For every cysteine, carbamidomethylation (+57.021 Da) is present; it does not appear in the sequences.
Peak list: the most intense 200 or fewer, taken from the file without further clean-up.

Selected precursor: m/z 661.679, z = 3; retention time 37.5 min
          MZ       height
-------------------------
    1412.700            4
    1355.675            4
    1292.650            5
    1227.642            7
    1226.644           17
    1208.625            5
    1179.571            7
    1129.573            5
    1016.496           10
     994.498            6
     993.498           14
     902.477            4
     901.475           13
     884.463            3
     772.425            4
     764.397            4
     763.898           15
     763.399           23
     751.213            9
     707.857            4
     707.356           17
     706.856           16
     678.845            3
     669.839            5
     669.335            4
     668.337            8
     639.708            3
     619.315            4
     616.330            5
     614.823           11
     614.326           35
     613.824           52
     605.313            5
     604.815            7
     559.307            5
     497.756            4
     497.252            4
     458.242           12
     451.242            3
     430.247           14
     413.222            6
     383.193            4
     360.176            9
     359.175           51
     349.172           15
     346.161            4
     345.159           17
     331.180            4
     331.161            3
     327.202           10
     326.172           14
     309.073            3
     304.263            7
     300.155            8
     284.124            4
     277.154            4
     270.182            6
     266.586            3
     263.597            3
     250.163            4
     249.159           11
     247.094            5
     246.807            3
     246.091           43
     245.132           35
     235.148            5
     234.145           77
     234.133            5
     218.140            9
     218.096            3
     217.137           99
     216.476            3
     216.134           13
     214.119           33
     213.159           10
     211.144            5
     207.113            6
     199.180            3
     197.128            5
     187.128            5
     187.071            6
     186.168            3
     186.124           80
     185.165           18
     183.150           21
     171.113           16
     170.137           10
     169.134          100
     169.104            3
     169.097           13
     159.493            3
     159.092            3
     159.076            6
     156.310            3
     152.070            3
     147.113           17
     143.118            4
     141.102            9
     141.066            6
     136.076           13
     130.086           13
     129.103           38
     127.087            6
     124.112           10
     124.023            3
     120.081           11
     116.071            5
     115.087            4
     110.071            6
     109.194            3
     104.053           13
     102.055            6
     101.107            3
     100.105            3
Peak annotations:
147.11  y1 +K
234.15  y2 +S
349.17  y3 +D
559.31  y5 +PI
616.33  y6 +G
772.43  y7 +R
901.48  y8 +E
451.24  y8++
1016.50  y9 +D
1129.57  y10 +I
1226.64  y11 +P
613.82  y11++
1355.68  y12 +E
1412.70  y13 +G
706.86  y13++
763.40  y14++ +I
245.13  b2 +IM
359.18  b3 +N
458.24  b4 +V
129.10  y1-H2O
130.09  y1-NH3
216.13  y2-H2O
331.16  y3-H2O
300.16  y6-NH3++
1208.63  y11-H2O
604.82  y11-H2O++
669.84  y12-NH3++
217.14  a2
331.18  a3
430.25  a4
143.12  internal-IG-CO
159.08  internal-GE-CO
171.11  internal-IG
183.15  internal-PI-CO
185.17  internal-VI-CO
186.12  internal-NV-CO
187.07  internal-GE
211.14  internal-PI
213.16  internal-VI
214.12  internal-NV
218.10  internal-MN-CO
246.09  internal-MN
270.18  internal-VIG
284.12  internal-GEP
326.17  internal-PID
327.20  internal-NVI
345.16  internal-MNV
383.19  internal-GPID
668.34  internal-PIDERG
101.11  imm(K)
102.06  imm(E)
104.05  imm(M)
186.17  internal-VI-CO isotope
187.13  internal-NV-CO isotope
218.14  a2 isotope
235.15  y2 isotope
247.09  internal-MN isotope
346.16  internal-MNV isotope
360.18  b3 isotope
605.31  y11-H2O++ isotope
614.33  y11++ isotope
614.82  y11++ 2nd isotope
669.34  internal-PIDERG isotope
707.36  y13++ isotope
707.86  y13++ 2nd isotope
763.90  y14++ isotope
764.40  y14++ 2nd isotope
902.48  y8 isotope
1227.64  y11 isotope
Matches:
- IMNVIGEPIDERGPIDSK | 0.99
Chemical formula: C85H143N23O29S
Calculated mass: 1982.0143 Da
Intensity explained: 75%
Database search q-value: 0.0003
Measured neutral mass: 1982.015 Da

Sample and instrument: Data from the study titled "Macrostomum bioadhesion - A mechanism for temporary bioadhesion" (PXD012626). The sample comes from Macrostomum lignano. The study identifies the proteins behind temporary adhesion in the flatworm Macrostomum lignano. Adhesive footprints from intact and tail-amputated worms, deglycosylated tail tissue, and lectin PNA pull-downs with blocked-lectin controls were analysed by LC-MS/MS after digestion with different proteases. Sample details: strain: DV1. The proteins had been digested by trypsin. Measured on Q Exactive (HCD).